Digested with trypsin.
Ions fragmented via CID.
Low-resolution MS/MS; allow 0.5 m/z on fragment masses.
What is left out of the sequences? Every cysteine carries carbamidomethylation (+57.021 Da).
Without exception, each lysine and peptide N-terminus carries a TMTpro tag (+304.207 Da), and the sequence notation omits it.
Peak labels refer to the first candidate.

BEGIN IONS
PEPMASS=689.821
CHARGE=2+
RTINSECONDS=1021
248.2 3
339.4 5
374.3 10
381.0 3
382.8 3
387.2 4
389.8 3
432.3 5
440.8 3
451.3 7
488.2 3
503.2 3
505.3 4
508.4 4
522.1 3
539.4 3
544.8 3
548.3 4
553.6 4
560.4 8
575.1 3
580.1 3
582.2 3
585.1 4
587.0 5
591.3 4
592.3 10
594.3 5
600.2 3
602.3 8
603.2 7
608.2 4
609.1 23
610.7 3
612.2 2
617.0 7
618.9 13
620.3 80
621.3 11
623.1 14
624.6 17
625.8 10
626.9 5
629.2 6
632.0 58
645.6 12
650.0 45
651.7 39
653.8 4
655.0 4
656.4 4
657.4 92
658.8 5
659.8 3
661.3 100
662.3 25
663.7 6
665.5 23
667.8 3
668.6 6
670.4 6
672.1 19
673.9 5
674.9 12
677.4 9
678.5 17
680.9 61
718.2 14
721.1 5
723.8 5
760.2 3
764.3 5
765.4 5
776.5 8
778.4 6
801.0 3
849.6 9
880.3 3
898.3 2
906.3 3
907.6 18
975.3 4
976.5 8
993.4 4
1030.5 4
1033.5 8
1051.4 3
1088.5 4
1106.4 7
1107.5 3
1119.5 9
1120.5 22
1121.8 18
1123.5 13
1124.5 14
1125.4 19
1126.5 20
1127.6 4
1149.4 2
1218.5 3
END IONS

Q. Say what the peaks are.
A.
432.3 y4+
503.2 y5+
560.4 y6+
661.3 y7+
907.6 y9+
718.2 b3+
505.3 b2-H3PO4+
585.1 b2-H2O+
620.3 b3-H3PO4+
778.4 b5-H3PO4+
849.6 b6-H3PO4+
906.3 b7-H3PO4+
993.4 b8-H3PO4+
1106.4 b9-H3PO4+
680.9 precursor-H2O++
621.3 b3-H3PO4+ isotope
662.3 y7+ isotope
1107.5 b9-H3PO4+ isotope

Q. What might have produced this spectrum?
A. S(ph)MDTGAGSIR - very strong

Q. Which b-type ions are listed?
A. b3.

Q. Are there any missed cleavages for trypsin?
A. Count: 0.